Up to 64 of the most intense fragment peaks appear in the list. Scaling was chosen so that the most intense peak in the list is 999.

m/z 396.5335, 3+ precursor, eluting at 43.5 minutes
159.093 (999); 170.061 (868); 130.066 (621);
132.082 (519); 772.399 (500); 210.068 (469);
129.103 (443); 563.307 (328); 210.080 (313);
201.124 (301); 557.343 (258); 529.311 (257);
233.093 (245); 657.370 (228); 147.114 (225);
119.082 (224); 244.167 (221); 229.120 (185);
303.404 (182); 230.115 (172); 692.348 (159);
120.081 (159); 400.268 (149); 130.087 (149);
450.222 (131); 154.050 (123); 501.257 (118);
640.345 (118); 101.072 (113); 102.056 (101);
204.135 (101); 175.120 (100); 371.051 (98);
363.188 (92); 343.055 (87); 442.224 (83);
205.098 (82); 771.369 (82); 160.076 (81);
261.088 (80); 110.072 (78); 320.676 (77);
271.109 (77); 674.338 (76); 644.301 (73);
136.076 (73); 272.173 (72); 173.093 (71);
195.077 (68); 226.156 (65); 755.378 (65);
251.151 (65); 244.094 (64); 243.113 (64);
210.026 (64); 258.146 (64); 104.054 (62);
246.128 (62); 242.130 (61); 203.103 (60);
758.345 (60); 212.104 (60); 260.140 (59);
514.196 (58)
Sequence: WTQDQERPK
Estimated probability: 0.99
Other candidates: none close
Chemical formula: C51H78N16O17; Mass error: +4.7 ppm; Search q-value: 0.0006; Measured neutral mass: 1186.579 Da
What each peak is: 147.114 y1, 244.167 y2, 400.268 y3, 529.311 y4, 657.370 y5, 772.399 y6, 501.257 y8^2, 129.103 y1-18, 130.087 y1-17, 226.156 y2-18, 640.345 y5-17, 320.676 y5-17^2, 755.378 y6-17, 442.224 y7-17^2, 514.196 b4-17, 260.140 a2, 101.072 Imm-Q, 102.056 Imm-E, 159.093 Imm-W

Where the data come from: Source species: Drosophila melanogaster. Cleavage enzyme: trypsin. Method used for fragmentation: HCD.